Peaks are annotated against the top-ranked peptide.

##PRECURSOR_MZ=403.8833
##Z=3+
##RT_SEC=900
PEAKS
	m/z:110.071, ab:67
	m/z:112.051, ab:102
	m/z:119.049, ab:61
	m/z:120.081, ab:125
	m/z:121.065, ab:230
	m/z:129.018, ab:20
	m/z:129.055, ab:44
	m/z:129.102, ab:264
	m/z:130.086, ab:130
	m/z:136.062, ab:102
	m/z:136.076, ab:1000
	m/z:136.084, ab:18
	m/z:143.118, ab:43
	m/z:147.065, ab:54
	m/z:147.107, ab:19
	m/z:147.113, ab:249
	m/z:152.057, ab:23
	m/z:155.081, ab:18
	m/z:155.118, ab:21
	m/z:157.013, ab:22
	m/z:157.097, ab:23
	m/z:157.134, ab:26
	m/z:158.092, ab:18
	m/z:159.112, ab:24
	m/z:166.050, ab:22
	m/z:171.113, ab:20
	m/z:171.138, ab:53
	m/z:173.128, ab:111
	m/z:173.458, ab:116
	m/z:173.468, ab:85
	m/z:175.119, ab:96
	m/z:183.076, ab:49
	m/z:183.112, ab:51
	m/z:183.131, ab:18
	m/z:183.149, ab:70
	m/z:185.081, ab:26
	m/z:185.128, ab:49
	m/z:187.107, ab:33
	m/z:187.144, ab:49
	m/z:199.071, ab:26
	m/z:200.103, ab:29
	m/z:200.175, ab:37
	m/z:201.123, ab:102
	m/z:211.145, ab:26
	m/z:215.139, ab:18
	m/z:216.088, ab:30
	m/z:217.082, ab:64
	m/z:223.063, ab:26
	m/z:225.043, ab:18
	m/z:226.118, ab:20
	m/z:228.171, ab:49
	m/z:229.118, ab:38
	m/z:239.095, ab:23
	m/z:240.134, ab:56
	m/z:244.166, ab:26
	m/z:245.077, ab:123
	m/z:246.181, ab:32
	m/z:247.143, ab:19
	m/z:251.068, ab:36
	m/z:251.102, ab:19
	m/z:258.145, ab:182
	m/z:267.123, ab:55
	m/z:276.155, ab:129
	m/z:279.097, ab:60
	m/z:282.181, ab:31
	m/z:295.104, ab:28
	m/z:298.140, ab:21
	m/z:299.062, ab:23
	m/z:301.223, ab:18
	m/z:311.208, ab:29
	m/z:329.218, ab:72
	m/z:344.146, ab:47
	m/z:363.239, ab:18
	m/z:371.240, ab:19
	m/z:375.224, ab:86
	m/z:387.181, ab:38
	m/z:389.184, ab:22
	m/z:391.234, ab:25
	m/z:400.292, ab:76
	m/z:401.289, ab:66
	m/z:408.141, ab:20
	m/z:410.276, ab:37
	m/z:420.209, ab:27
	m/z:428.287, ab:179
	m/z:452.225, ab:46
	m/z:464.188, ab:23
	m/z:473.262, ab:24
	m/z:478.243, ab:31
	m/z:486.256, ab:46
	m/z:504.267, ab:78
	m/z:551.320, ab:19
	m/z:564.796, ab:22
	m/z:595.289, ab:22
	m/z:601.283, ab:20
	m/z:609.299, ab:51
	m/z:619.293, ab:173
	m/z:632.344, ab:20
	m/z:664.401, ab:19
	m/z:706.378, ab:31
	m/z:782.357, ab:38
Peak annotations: 129.102 y1-H2O; 130.086 y1-NH3; 136.076 immonium Y; 147.113 y1; 173.128 internal-VT-CO; 183.112 internal-VT-H2O; 200.175 a2; 201.123 internal-VT; 211.145 b2-NH3; 217.082 internal-DE-CO; 228.171 b2; 229.118 internal-EV; 245.077 internal-DE; 251.102 internal-YD-CO; 258.145 y2-H2O; 276.155 y2; 279.097 internal-YD; 301.223 a3; 311.208 b3-H2O; 329.218 b3; 344.146 internal-DEV; 375.224 y3; 400.292 a4; 408.141 internal-YDE; 410.276 b4-H2O; 428.287 b4; 486.256 y4-H2O; 504.267 y4; 601.283 y5-H2O; 619.293 y5; 706.378 b6; 782.357 y6
Shortlist:
  KVTVYDEVEK (0.99)
Modifications: none
Theoretical neutral mass: 1208.6289 Da
Precursor neutral mass: 1208.628 Da

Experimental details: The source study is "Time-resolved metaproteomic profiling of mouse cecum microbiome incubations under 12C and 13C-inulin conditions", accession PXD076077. Protein cleavage by trypsin. Data were collected with HCD fragmentation on Orbitrap Fusion.